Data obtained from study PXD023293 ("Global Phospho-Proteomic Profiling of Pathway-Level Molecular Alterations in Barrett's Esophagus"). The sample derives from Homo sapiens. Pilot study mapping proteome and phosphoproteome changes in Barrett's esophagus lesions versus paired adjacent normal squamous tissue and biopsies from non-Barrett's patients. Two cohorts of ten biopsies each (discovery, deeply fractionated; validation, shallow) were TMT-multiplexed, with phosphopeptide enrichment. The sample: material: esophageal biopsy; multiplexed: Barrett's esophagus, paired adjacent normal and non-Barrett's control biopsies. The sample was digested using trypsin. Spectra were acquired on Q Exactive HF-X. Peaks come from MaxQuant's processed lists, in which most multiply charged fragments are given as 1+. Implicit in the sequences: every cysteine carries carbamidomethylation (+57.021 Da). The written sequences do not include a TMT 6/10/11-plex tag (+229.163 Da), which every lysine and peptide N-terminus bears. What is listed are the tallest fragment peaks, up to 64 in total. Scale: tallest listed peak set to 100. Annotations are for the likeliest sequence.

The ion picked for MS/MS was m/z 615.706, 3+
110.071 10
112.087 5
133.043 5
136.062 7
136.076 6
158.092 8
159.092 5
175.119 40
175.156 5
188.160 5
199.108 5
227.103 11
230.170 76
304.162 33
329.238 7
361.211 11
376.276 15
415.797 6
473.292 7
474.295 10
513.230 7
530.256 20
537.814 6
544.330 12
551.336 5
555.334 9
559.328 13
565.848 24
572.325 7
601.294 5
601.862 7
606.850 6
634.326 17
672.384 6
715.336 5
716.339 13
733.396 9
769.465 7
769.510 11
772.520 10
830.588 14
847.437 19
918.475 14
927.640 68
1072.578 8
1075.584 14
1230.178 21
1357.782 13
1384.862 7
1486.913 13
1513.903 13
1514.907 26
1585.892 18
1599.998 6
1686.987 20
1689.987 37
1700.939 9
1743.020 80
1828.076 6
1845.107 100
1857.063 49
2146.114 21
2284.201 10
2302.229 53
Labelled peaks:
m/z 133.04: imm C(cam)
m/z 230.17: intact tag
m/z 361.21: b1+
m/z 376.28: y1+
m/z 415.80: y3++
m/z 474.30: b2+
m/z 634.33: b3+
m/z 733.40: b4+
m/z 830.59: y3+
m/z 847.44: b5+
m/z 918.48: b6+
m/z 927.64: y4+
m/z 1845.11: prec+
Leading candidate: MLCVNAPPKK
Reliability: 0.99
Formula: C74[13C]12H148N17[15N]3O19S2 | Matched intensity: 33% | Bond coverage: 8 of 9 | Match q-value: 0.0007 | Protein: Protein FAM98A (FAM98A, Q8NCA5) | Position in protein: 124-133 | Taxon: Homo sapiens | Measured neutral mass: 1844.096 Da